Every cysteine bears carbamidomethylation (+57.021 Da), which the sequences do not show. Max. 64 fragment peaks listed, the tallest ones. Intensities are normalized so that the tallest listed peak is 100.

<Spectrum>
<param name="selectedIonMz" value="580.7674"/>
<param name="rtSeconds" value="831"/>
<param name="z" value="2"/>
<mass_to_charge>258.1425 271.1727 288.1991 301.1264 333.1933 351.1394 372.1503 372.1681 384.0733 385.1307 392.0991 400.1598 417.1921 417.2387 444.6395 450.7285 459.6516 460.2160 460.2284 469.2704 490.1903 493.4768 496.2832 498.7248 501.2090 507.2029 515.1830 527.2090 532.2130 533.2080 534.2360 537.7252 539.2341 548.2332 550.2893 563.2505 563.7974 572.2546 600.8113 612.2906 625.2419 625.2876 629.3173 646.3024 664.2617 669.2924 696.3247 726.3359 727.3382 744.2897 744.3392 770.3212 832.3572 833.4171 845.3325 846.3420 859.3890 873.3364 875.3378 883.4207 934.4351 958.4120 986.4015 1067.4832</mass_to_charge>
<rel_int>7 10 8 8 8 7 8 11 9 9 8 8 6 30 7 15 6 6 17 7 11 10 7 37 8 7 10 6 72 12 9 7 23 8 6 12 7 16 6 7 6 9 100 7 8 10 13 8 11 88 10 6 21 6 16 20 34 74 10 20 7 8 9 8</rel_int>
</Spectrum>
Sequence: MERDPDELR (confident, 99%)
Modifications: none
Molecular formula: C46H77N15O18S
Monoisotopic mass: 1159.5292 Da
Error: -7.7 ppm
Cleavages seen: 6 of 8
Cleavage: one end was not made by the enzyme
Peak identities: 271.1727: y2-NH3, 288.1991: y2, 400.1598: b3-NH3, 417.1921: b3, 417.2387: y3, 450.7285: y7++, 515.1830: b4-NH3, 532.2130: b4, 572.2546: precursor-NH3++, 612.2906: y5-NH3, 629.3173: y5, 726.3359: y6-H2O, 727.3382: y6-NH3, 744.2897: b6, 744.3392: y6, 845.3325: a7, 873.3364: b7, 883.4207: y7-NH3, 986.4015: b8

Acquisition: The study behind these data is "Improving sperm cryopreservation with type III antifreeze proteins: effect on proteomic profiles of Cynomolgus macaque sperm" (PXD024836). Experimental condition: organism: Macaca fascicularis; material: sperm. Enzyme: trypsin. The experiment used timsTOF Pro as its mass spectrometer.